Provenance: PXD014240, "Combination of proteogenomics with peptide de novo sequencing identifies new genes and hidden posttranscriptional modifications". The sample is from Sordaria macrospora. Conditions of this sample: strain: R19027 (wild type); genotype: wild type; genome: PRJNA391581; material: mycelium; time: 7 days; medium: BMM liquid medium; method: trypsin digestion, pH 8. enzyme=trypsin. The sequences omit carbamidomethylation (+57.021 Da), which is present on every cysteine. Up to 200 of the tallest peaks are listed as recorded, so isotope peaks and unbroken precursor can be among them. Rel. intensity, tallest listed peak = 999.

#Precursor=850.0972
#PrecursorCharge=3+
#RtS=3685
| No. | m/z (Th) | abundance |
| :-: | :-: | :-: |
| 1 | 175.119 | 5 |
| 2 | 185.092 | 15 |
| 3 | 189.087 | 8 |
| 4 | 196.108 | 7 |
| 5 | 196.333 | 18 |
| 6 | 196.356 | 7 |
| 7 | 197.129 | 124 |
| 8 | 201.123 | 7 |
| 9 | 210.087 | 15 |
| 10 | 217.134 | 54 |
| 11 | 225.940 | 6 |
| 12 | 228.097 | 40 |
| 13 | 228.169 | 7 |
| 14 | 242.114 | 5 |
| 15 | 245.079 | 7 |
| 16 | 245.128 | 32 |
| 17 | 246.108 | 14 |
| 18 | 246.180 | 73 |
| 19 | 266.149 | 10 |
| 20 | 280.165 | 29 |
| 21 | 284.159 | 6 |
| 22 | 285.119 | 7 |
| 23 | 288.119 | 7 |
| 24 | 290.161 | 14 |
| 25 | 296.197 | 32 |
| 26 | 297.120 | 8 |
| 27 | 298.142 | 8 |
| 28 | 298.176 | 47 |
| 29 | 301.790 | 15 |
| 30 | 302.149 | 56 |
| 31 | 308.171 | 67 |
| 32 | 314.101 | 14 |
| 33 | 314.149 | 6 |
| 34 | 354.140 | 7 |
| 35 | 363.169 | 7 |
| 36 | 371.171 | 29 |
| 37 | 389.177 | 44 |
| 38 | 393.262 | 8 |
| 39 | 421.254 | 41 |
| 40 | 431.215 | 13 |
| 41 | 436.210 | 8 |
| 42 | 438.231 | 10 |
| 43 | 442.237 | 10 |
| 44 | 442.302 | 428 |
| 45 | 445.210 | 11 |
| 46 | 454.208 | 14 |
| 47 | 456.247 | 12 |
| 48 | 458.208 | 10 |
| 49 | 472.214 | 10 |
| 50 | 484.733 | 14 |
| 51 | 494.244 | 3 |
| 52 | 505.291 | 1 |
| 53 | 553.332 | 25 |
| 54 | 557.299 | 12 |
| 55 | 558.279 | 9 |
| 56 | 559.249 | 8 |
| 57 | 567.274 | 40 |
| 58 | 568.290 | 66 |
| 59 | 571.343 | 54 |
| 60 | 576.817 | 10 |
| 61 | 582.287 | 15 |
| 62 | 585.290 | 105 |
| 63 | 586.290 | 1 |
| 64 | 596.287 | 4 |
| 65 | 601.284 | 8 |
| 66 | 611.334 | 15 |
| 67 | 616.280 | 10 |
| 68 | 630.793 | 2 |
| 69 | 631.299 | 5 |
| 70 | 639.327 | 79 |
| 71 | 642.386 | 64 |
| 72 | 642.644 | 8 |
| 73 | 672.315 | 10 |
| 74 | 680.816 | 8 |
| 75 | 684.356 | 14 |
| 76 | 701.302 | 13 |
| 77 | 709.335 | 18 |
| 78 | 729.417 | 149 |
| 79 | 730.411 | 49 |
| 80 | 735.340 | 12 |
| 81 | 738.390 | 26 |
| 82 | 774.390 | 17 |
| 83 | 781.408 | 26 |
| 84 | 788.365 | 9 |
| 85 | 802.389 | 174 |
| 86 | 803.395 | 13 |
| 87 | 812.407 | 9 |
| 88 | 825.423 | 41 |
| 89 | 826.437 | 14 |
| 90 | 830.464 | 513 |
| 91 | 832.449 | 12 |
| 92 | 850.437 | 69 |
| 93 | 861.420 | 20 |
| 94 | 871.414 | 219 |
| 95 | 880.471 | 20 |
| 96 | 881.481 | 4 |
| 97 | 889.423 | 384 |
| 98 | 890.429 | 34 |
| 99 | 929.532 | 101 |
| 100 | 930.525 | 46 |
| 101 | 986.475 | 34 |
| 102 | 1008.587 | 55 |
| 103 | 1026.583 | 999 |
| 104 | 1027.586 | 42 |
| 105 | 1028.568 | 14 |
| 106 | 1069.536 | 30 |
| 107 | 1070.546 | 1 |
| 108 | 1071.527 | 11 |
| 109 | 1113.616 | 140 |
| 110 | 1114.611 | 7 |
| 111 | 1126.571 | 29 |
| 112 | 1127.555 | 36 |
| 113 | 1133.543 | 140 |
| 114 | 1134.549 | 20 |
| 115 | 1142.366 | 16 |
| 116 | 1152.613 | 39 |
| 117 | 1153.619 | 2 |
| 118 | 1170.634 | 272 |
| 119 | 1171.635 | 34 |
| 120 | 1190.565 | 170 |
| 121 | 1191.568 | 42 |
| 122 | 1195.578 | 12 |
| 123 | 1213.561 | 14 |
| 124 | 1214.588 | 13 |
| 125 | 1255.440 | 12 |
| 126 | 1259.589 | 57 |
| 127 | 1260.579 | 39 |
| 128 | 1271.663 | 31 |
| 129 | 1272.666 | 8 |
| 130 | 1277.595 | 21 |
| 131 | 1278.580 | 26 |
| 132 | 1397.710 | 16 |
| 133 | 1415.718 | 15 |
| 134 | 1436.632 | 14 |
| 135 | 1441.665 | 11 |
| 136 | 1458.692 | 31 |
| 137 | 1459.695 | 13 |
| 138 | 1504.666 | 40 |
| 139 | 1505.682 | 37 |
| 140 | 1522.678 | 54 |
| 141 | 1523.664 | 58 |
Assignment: GIHIM(ox)AYSPFGSTGSPVTSAEPVVK
P(correct): 0.99
Formula: C114H178N28O36S
Share of listed intensity explained: 81%
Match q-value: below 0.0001
Protein's organism: Sordaria macrospora
Peaks accounted for:
185.092,internal-SP
189.087,internal-ST
197.129,internal-PV
201.123,internal-VT
217.134,internal-PF-CO
228.097,internal-GST-H2O
228.169,y2-H2O
242.114,internal-GSP
245.128,internal-PF
246.108,internal-GST
246.180,y2
266.149,internal-SPV-H2O
280.165,internal-PVT-H2O
284.159,internal-SPV
288.119,internal-SAE
290.161,b3-H2O
296.197,internal-PVV
298.176,internal-PVT
302.149,internal-PFG
308.171,b3
393.262,a4
421.254,b4
436.210,b8-H2O^2
442.302,y4
445.210,b8^2
456.247,internal-PVTSA
484.733,b9-H2O^2
553.332,y5-H2O
567.274,b10^2
568.290,b5
571.343,y5
576.817,y12-H2O^2
585.290,internal-PVTSAE
586.290,internal-PVTSAE+i
611.334,a6
639.327,b6
642.386,y6
680.816,b13-H2O^2
709.335,b14-H2O^2
729.417,y7
738.390,b7-CH4SO
774.390,a7
802.389,b7
803.395,b7+i
825.423,b8-CH4SO
830.464,y8
871.414,b8-H2O
889.423,b8
890.429,b8+i
929.532,y9
986.475,b9
1026.583,y10
1027.586,y10+i
1113.616,y11
1114.611,y11+i
1126.571,b11-CH4SO
1133.543,b10
1134.549,b10+i
1152.613,y12-H2O
1153.619,y12-H2O+i
1170.634,y12
1171.635,y12+i
1190.565,b11
1191.568,b11+i
1259.589,b12-H2O
1277.595,b12
1458.692,b15-CH4SO
1459.695,b15-CH4SO+i